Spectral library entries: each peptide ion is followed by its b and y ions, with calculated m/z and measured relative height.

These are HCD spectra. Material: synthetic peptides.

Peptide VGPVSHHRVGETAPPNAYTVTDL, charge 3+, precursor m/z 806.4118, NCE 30
	132.102 = 60 y1+
	247.129 = 210 y2+
	348.177 = 250 y3+
	435.738 = 90 b8++
	447.245 = 40 y4+
	485.272 = 100 b9++
	513.783 = 30 b10++
	548.293 = 40 y5+
	578.305 = 90 b11++
	628.828 = 80 b12++
	664.347 = 860 b13++
	712.873 = 140 b14++
	818.421 = 570 b16++
	853.940 = 1000 b17++
	870.469 = 40 b8+
	935.471 = 320 b18++
	969.538 = 80 b9+
	985.995 = 150 b19++
	1035.529 = 80 b20++
	1090.542 = 70 y10+
	1143.567 = 60 b22++
	1327.687 = 290 b13+

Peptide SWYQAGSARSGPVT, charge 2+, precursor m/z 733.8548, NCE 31
	120.066 = 110 y1+
	219.134 = 30 y2+
	274.119 = 1000 b2+
	316.187 = 40 y3+
	437.182 = 150 b3+
	565.241 = 40 b4+
	616.341 = 130 y6+
	636.278 = 110 b5+
	687.378 = 110 y7+
	774.410 = 160 y8+
	831.432 = 790 y9+
	902.469 = 830 y10+
	1007.469 = 50 b9+
	1030.528 = 400 y11+
	1151.523 = 40 b11+
	1193.591 = 290 y12+

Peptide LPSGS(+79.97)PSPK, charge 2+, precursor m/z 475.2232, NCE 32
	147.113 = 50 y1+
	211.144 = 80 b2+
	244.166 = 290 y2+
	331.198 = 20 y3+
	418.681 = 1000 y8++
	428.250 = 330 y4+
	595.249 = 20 y5+
	652.270 = 70 y6+
	739.302 = 340 y7+
	836.355 = 200 y8+

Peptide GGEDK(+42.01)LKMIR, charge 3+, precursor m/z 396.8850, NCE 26
	115.050 = 150 b2+
	175.119 = 60 y1+
	244.093 = 10 b3+
	274.173 = 30 y4++
	288.203 = 70 y2+
	330.715 = 30 y5++
	415.768 = 170 y6++
	419.243 = 180 y3+
	473.281 = 1000 y7++
	537.802 = 410 y8++
	547.338 = 160 y4+
	566.313 = 140 y9++
	660.423 = 120 y5+

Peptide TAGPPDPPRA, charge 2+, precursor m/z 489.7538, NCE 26
	173.092 = 200 b2+
	230.114 = 90 b3+
	326.674 = 120 y6++
	327.166 = 50 b4+
	375.201 = 1000 y7++
	403.711 = 430 y8++
	439.230 = 40 y9++
	440.262 = 760 y4+
	539.246 = 50 b6+
	555.289 = 70 y5+
	652.341 = 780 y6+
	749.394 = 140 y7+
	806.416 = 370 y8+
	877.453 = 20 y9+

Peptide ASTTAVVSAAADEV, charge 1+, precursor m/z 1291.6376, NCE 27
	432.209 = 550 b5+
	504.230 = 80 y5+
	531.277 = 1000 b6+
	630.346 = 490 b7+
	662.299 = 210 y7+
	717.378 = 170 b8+
	761.368 = 320 y8+
	788.415 = 340 b9+
	859.452 = 530 b10+
	930.489 = 220 b11+
	1174.559 = 90 b13+

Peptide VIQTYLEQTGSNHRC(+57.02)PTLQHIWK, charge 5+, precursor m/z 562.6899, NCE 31
	147.113 = 420 y1+
	213.160 = 469 b2+
	292.171 = 49 y4++
	333.192 = 1000 y2+
	341.218 = 284 b3+
	442.266 = 296 b4+
	446.276 = 210 y3+
	492.594 = 37 y11+++
	530.609 = 37 y12+++
	543.278 = 49 b14+++
	559.619 = 86 y13+++
	578.627 = 457 y14+++
	583.335 = 222 y4+
	605.329 = 235 b5+
	612.309 = 790 y15+++
	628.972 = 62 b16+++
	654.995 = 210 y16+++
	669.859 = 148 y10++
	698.010 = 235 y17+++
	711.394 = 123 y5+
	735.704 = 247 y18+++
	736.362 = 210 b13++
	738.388 = 259 y11++
	790.059 = 86 y19+++
	795.410 = 136 y12++
	823.741 = 49 y20+++
	838.926 = 99 y13++
	867.436 = 420 y14++
	917.960 = 432 y15++
	925.525 = 37 y7+
	981.989 = 111 y16++
	1022.578 = 74 y8+
	1046.511 = 123 y17++
	1103.053 = 49 y18++

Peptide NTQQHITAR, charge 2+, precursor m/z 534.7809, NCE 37
	175.119 = 510 y1+
	216.098 = 150 b2+
	246.156 = 110 y2+
	299.177 = 140 y5++
	344.156 = 60 b3+
	347.204 = 540 y3+
	460.288 = 800 y4+
	472.215 = 40 b4+
	477.759 = 150 y8++
	597.347 = 1000 y5+
	609.274 = 90 b5+
	722.358 = 20 b6+
	725.405 = 730 y6+
	853.464 = 460 y7+
	954.512 = 30 y8+

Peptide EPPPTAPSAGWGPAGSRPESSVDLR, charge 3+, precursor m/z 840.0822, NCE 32
	175.119 = 70 y1+
	227.103 = 80 b2+
	288.203 = 930 y2+
	593.293 = 40 b6+
	676.362 = 30 y6+
	714.365 = 40 y14++
	807.405 = 40 y15++
	835.916 = 110 y16++
	871.434 = 60 y17++
	902.458 = 30 y8+
	914.950 = 50 y18++
	963.477 = 1000 y19++
	998.995 = 200 y20++
	1049.519 = 120 y21++
	1098.046 = 410 y22++
	1116.022 = 40 b23++
	1146.572 = 510 y23++